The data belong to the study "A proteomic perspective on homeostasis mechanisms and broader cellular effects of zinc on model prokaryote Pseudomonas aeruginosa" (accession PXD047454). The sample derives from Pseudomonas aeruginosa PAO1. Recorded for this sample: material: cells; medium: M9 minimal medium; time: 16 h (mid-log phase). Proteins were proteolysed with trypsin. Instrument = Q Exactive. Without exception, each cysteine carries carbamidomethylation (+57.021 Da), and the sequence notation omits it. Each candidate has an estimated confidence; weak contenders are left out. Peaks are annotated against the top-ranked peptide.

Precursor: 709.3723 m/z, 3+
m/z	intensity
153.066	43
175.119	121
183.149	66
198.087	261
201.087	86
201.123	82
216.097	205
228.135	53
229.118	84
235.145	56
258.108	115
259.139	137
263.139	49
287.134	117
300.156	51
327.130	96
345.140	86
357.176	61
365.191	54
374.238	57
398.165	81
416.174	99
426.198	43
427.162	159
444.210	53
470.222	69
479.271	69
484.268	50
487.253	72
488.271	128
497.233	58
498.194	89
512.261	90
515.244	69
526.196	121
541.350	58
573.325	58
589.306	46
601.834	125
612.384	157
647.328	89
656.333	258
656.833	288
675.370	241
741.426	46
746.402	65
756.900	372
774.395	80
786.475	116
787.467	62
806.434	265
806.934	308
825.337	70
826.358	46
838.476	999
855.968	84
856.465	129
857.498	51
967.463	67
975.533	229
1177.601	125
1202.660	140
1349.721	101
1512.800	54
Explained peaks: 175.119 is y1 | 541.350 is y5 | 612.384 is y6 | 741.426 is y7 | 838.476 is y8 | 975.533 is y9 | 488.271 is y9^2 | 573.325 is y11^2 | 1202.660 is y12 | 601.834 is y12^2 | 1349.721 is y13 | 675.370 is y13^2 | 1512.800 is y14 | 756.900 is y14^2 | 806.434 is y15^2 | 855.968 is y16^2 | 216.097 is b3 | 287.134 is b4 | 416.174 is b5 | 515.244 is b6 | 479.271 is y9-18^2 | 198.087 is b3-18 | 398.165 is b5-18 | 497.233 is b6-18 | 259.139 is a4 | 487.253 is a6 | 201.087 is internal-AE | 201.123 is internal-EV-28 | 228.135 is internal-GGL | 229.118 is internal-EV | 235.145 is internal-VY-28 | 258.108 is internal-GAE | 263.139 is internal-VY | 300.156 is internal-AEV | 345.140 is internal-SGAE | 357.176 is internal-GAEV | 365.191 is internal-GGLH | 806.934 is y15^2 M+1 | 856.465 is y16^2 M+1
Shortlist:
1. ASGAEVVYFGGLHPEAGPLVR, probability 99%
Formula: C97H148N26O28
Mass error: -0.3 ppm
Matched intensity: 71%
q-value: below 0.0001
Protein: Amino acid binding protein (PA4913, Q9HUQ0)
Residues: 218-238
Species: Pseudomonas aeruginosa